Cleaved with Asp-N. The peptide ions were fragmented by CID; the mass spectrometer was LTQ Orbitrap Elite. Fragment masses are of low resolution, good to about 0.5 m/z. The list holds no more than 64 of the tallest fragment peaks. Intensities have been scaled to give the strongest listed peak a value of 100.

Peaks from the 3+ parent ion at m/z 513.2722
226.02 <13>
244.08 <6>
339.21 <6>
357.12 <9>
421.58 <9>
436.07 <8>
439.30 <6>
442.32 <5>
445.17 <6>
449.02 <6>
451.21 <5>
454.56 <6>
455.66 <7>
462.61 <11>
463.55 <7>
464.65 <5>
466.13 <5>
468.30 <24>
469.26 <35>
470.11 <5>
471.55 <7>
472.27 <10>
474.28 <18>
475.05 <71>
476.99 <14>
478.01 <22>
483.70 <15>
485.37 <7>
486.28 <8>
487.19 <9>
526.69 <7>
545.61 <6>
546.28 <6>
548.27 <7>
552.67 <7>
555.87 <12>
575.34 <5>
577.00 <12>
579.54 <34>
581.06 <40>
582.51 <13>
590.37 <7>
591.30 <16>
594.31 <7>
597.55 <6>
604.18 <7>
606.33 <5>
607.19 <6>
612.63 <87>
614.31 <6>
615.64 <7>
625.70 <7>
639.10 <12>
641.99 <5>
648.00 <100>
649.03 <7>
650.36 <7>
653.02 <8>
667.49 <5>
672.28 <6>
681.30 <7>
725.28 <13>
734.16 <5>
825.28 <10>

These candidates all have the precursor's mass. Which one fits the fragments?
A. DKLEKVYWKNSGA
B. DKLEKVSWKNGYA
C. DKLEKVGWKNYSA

Best fit: C
Count the b and y ions that match: 11 for A, 11 for B and 13 for C.

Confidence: 0.99
Ion assignments: b2-18 226.02, b2 244.08, b3-18 339.21, b3 or b6^2 357.12, y4-18 436.07, y8^2 462.61, b4-18 468.30, y12^3 475.05, b12^3 483.70, b4 486.28, y5 or y10-18^2 582.51, b5 614.31, y11^2 648.00, b12^2 725.28, y7 825.28